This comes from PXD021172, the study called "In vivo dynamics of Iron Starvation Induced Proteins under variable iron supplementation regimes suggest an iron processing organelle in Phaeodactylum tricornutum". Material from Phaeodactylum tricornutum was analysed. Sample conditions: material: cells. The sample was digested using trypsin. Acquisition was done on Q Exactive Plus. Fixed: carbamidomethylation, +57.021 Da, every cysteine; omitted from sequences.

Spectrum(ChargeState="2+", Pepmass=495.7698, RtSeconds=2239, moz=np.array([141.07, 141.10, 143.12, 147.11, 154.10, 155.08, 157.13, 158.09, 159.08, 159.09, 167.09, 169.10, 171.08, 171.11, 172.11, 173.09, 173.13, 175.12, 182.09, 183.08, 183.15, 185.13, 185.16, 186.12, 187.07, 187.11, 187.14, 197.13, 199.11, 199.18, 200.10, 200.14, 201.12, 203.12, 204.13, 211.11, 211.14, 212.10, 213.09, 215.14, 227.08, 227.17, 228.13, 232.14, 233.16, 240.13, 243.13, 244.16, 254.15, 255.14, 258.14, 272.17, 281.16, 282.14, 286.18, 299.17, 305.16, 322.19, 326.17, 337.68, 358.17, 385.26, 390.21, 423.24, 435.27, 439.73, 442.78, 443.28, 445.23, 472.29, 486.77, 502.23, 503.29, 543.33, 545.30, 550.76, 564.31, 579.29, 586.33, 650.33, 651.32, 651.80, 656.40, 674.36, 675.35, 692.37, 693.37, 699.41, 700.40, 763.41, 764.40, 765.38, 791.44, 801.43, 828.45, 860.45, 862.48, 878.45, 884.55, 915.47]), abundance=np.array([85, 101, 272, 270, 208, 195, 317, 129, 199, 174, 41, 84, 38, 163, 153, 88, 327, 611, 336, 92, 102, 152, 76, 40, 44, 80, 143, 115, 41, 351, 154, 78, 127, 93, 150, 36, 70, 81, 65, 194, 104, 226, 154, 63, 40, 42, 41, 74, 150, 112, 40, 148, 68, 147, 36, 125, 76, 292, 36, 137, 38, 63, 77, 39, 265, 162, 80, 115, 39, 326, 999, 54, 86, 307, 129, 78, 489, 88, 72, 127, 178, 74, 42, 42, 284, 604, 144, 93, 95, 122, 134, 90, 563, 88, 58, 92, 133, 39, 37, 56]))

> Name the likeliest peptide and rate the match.
QAVQELFR (0.99)

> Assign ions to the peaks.
158.09 -> y1-NH3, 172.11 -> a2, 175.12 -> y1, 182.09 -> b2-H2O, 183.08 -> b2-NH3, 200.10 -> b2, 281.16 -> b3-H2O, 282.14 -> b3-NH3, 299.17 -> b3, 305.16 -> y2-NH3, 322.19 -> y2, 337.68 -> y5-H2O 2+, 435.27 -> y3, 486.77 -> precursor-H2O 2+, 564.31 -> y4, 674.36 -> y5-H2O, 675.35 -> y5-NH3, 692.37 -> y5, 791.44 -> y6, 862.48 -> y7

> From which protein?
ABC1 atypical kinase-like domain-containing protein (PHATR_46850, B5Y3Z3), residues 670 to 677.